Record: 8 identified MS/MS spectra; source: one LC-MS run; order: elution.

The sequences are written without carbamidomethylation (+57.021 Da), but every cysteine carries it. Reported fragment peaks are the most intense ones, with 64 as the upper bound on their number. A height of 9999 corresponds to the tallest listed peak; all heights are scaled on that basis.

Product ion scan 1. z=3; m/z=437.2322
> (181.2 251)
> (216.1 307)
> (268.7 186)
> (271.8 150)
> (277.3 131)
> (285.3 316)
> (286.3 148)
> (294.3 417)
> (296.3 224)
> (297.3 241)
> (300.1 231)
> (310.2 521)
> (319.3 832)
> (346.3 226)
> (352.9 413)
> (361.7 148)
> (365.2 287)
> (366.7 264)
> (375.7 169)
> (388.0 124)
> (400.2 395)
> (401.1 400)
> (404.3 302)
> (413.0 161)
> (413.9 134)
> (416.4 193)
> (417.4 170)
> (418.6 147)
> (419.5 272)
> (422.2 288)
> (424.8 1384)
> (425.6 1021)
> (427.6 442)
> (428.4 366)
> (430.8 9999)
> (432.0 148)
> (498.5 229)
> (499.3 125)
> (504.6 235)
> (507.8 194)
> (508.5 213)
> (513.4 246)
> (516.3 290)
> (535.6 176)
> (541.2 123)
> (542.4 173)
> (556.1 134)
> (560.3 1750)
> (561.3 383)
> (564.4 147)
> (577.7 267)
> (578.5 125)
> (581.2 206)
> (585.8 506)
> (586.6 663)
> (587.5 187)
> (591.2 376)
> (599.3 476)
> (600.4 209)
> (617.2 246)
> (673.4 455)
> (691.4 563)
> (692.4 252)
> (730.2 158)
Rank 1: HFHNTLEHLR(+6.02)
Probability: 99%
Annotation:
y1 181.2
y2 294.3
y4 560.3
y5 673.4
y8^2 513.4
b3 422.2
b5^2 319.3
y4 iso1 561.3

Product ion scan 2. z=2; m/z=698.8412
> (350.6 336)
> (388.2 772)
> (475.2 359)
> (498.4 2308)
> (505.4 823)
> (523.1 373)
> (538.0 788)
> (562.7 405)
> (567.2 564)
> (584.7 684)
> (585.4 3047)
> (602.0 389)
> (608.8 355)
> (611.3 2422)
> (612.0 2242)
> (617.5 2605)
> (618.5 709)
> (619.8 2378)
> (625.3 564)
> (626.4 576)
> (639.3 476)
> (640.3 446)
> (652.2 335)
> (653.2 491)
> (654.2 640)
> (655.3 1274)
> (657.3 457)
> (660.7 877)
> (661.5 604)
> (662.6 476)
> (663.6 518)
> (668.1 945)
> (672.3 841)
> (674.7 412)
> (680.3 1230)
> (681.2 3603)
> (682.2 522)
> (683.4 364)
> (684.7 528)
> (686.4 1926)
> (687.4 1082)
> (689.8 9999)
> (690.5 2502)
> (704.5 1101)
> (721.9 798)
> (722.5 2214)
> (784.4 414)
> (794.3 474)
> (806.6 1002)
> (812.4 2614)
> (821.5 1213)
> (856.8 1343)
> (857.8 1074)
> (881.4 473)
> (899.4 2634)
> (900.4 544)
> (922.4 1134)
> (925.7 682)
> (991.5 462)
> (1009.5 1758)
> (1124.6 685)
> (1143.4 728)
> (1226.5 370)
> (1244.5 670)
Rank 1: SANDSTVHSPFTK(+6.02)
Probability: 99%
Annotation:
y4 498.4
y5 585.4
y6 722.5
y7 821.5
y8 922.4
y9 1009.5
y9^2 505.4
y10 1124.6
y11^2 619.8
y12^2 655.3
b4 388.2
b5 475.2
b8 812.4
b9 899.4
b11 1143.4
b12 1244.5
y9-H2O 991.5
b7-H2O 657.3
b8-H2O 794.3
b9-H2O 881.4
b12-H2O 1226.5
a8 784.4
precursor-H2O^2 689.8
b9 iso1 900.4

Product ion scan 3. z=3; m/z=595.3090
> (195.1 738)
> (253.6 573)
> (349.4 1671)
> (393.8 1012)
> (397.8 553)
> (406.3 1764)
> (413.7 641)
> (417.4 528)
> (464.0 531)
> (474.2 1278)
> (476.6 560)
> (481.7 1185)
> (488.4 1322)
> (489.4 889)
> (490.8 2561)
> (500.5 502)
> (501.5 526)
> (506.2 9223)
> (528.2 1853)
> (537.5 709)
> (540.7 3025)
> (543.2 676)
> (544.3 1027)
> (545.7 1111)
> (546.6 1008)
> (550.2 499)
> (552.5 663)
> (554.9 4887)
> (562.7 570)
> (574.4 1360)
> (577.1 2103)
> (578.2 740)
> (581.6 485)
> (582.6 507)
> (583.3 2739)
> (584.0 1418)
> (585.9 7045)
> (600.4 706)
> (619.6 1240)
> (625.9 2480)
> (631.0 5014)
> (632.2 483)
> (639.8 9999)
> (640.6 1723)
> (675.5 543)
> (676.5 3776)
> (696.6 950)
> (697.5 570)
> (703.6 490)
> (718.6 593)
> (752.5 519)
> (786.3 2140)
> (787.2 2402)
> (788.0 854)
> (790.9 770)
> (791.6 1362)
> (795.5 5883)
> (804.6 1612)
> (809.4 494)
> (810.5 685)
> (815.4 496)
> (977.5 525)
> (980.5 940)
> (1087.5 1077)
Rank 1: GHPGPPGPPGEQGLPGAAGK(+6.02)
Probability: 99%
Annotation:
y6 506.2
y7 619.6
y8 676.5
y9 804.6
y12 1087.5
y12^2 544.3
y16^2 718.6
y18^2 795.5
b2 195.1
b7 600.4
b9^2 397.8
b11 980.5
b11^2 490.8
b12^2 554.9
b13^2 583.3
b14^2 639.8
b17^2 752.5
b18^2 788.0
y6-H2O 488.4
b10-H2O^2 417.4
b13-H2O^2 574.4
b14-H2O^2 631.0
b4 or b8^2 349.4

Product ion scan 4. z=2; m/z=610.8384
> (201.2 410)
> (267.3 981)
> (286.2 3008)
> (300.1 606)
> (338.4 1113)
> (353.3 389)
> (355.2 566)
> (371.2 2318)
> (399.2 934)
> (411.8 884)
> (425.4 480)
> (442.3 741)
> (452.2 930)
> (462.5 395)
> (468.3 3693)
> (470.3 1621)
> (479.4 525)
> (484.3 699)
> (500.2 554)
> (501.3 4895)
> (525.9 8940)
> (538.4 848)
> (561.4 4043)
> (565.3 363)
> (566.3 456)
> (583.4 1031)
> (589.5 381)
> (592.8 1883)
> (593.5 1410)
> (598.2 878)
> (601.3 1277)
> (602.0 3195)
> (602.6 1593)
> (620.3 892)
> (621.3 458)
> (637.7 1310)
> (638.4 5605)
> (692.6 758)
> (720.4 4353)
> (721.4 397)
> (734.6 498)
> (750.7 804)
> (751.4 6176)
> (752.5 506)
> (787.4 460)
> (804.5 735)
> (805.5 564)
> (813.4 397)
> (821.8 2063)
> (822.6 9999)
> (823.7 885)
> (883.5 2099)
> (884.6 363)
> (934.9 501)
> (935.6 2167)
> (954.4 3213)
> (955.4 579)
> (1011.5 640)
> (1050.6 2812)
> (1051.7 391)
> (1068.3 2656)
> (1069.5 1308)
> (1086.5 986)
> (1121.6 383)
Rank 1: VADIALHYANK(+6.02)
Probability: 99%
Annotation:
y2 267.3
y3 338.4
y4 501.3
y5 638.4
y6 751.4
y7 822.6
y7^2 411.8
y8 935.6
y8^2 468.3
y9 1050.6
y9^2 525.9
y10 1121.6
y10^2 561.4
b3 286.2
b4 399.2
b5 470.3
b6 583.4
b7 720.4
b8 883.5
y4-NH3 484.3
y5-H2O 620.3
y7-H2O 804.5
b5-H2O 452.2
b6-H2O 565.3
b6-NH3 566.3
precursor-H2O^2 602.0
b7 iso1 721.4
y6 iso1 752.5
y7 iso1 823.7
b8 iso1 884.6

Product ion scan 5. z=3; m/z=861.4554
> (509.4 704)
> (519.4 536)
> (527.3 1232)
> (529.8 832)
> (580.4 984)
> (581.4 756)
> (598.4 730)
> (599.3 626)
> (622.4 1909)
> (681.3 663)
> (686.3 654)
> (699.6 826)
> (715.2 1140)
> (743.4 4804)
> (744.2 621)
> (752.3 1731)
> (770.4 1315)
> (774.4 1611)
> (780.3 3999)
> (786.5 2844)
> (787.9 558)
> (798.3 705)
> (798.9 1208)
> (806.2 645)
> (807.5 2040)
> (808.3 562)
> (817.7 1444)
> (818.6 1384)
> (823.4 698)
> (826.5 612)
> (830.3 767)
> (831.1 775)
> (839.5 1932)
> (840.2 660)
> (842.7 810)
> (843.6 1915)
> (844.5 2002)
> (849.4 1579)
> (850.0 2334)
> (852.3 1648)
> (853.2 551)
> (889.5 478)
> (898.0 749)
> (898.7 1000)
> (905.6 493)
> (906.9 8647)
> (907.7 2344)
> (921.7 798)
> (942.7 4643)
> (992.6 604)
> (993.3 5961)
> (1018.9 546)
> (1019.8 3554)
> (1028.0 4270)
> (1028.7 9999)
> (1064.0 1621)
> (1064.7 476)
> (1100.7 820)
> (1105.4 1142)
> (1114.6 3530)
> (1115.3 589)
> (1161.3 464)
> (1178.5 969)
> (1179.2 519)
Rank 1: LLQTAATAAQQGGQANHPTAAVVTEK(+6.02)
Probability: 99%
Annotation:
y10^2 529.8
y12^2 622.4
y14^2 715.2
y15^2 743.4
y18^2 906.9
y19^2 942.7
y20^2 993.3
y21^2 1028.7
y22^2 1064.0
y23^2 1114.6
y24^2 1178.5
y24^3 786.5
b5 527.3
b6 598.4
b7 699.6
b8 770.4
b23^2 1100.7
b6-H2O 580.4
y16^2 or y8-NH3 807.5

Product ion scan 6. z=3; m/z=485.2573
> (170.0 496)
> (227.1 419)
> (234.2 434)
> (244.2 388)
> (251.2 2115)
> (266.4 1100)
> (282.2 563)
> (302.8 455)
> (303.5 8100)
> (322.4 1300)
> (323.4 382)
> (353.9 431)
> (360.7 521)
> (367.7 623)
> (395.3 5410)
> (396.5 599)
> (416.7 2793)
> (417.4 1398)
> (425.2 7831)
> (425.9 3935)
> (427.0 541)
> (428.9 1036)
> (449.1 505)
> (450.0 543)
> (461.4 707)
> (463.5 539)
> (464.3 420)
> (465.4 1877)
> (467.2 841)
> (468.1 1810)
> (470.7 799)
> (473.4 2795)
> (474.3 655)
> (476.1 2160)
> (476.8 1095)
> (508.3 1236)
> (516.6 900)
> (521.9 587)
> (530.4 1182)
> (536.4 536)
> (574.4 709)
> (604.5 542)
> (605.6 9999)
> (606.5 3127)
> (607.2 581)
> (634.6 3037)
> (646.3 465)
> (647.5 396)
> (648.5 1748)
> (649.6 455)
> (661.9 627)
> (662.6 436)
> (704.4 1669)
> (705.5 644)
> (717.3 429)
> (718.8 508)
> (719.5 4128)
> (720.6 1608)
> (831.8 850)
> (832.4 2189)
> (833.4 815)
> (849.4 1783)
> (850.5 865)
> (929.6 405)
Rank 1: WGPNHAADPIITR(+6.02)
Probability: 99%
Annotation:
y2 282.2
y3 395.3
y4 508.3
y5 605.6
y5^2 303.5
y6^2 360.7
y12^2 634.6
b2 244.2
b7^2 367.7
b8 849.4
b8^2 425.2
b10^2 530.4
b8-NH3^2 or b8-H2O^2 416.7
y5 iso1 606.5
b8 iso1 850.5

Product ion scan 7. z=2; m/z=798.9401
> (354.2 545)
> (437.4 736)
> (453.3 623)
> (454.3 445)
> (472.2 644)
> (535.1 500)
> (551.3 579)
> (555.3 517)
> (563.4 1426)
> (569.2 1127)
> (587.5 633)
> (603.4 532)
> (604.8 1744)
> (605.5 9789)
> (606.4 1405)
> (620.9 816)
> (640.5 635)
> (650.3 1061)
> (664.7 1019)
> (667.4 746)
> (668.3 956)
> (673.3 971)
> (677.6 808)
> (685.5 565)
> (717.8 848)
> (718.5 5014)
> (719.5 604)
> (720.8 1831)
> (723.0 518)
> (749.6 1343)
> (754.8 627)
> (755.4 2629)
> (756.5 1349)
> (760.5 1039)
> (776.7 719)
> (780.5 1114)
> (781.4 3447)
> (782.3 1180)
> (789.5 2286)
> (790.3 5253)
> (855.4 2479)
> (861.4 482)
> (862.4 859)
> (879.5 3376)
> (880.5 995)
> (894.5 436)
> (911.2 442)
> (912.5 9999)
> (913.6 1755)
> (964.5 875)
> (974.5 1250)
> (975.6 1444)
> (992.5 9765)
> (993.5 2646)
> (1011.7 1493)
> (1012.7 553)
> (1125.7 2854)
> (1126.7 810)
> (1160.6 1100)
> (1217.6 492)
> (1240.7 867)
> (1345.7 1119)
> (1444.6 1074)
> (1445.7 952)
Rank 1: VGSLDNVGHLPAGGAVK(+6.02)
Probability: 99%
Annotation:
y5 437.4
y7 605.5
y8 718.5
y10 912.5
y11 1011.7
y12 1125.7
y12^2 563.4
y13 1240.7
y13^2 620.9
y14^2 677.6
y15^2 720.8
y16^2 749.6
b5 472.2
b7 685.5
b9 879.5
b10 992.5
b12 1160.6
b13 1217.6
b15 1345.7
b16^2 723.0
y7-H2O 587.5
y10-H2O 894.5
b6-NH3 569.2
b7-H2O 667.4
b7-NH3 668.3
b9-H2O 861.4
b9-NH3 862.4
b10-H2O 974.5
b10-NH3 975.6
a10 964.5
precursor-H2O^2 790.3
y7 iso1 606.4
y8 iso1 719.5
b9 iso1 880.5
y10 iso1 913.6
b10 iso1 993.5
y11 iso1 1012.7
y12 iso1 1126.7

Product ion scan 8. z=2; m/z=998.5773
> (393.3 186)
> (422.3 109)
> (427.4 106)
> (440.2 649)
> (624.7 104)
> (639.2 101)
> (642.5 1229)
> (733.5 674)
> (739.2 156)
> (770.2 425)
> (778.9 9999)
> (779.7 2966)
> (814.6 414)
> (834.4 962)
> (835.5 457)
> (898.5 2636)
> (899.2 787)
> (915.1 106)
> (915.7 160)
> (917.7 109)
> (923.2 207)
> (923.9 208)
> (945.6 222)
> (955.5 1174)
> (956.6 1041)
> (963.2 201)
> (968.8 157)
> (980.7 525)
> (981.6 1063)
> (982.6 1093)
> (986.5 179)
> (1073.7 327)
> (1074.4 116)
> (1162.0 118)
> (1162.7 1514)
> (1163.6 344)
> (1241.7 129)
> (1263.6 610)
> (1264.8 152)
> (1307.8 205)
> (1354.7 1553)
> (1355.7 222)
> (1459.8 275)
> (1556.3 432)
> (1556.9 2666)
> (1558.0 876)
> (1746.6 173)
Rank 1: AEPAAPPVTPAAPALPPVVPK(+6.02)
Probability: 99%
Annotation:
y6 642.5
y12 1162.7
y13 1263.6
y15 1459.8
y16 1556.9
y16^2 778.9
y17^2 814.6
y19^2 898.5
y20^2 963.2
b5 440.2
b8 733.5
b9 834.4
b12 1073.7
b14 1241.7
b15 1354.7
b9 iso1 835.5
y12 iso1 1163.6
y13 iso1 1264.8
b15 iso1 1355.7
y16 iso1 1558.0

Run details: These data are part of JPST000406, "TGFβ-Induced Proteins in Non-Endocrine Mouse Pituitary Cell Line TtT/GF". Species sampled: Mus musculus. TtT/GF cells SILAC-labelled (light Arg/Lys vs 13C6 Arg/Lys); vehicle (light) mixed with TGFβ or SB431542 (heavy) samples; proteins fractionated into about 24 fractions; LC-MS/MS on LTQ Orbitrap. Recorded for this sample: strain: TtT/GF; material: cultured cells; silac mix: vehicle (light) and TGFβ (heavy); fraction: fraction 15. Proteins were cut into peptides with trypsin. Mass spectrometer used: LTQ Orbitrap. Fragment m/z values are accurate only to about 0.5.